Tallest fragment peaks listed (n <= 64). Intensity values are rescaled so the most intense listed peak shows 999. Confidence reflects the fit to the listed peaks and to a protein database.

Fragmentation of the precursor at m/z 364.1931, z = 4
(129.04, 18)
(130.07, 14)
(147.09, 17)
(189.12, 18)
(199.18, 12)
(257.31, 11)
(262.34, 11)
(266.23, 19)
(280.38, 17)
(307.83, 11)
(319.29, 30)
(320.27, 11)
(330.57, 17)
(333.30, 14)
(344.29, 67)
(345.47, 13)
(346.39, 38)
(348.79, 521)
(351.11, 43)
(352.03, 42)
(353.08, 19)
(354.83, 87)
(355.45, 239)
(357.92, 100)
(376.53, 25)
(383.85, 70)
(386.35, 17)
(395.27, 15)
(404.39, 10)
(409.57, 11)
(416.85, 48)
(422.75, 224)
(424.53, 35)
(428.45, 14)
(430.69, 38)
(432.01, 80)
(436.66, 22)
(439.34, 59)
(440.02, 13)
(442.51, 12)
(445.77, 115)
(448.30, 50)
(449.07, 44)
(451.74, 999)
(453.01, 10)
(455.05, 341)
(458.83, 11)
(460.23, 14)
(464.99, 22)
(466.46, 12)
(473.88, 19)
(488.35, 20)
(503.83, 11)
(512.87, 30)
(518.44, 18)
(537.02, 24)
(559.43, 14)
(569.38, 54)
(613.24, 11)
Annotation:
mz,ion
383.85,y6^2+
422.75,y10^3+
445.77,y11-18^3+
448.30,y7^2+
451.74,y11^3+
512.87,y8^2+
569.38,y9^2+
Call: TSKLEETFNKEK
Assignment confidence: 99%
Lower-ranked matches: n/a
Monoisotopic mass: 1452.7460 Da; Bond coverage: 6 of 11; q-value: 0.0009; Neutral mass: 1452.743 Da; Stretches of unproven order: T7-K12

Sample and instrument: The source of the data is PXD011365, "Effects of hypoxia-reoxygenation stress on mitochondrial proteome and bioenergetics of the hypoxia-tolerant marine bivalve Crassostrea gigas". The sample comes from Magallana gigas. Experimental condition: material: gill mitochondria. Proteins were digested with trypsin. Fragmentation used: CID. Expect fragment mass errors of up to 0.5 m/z.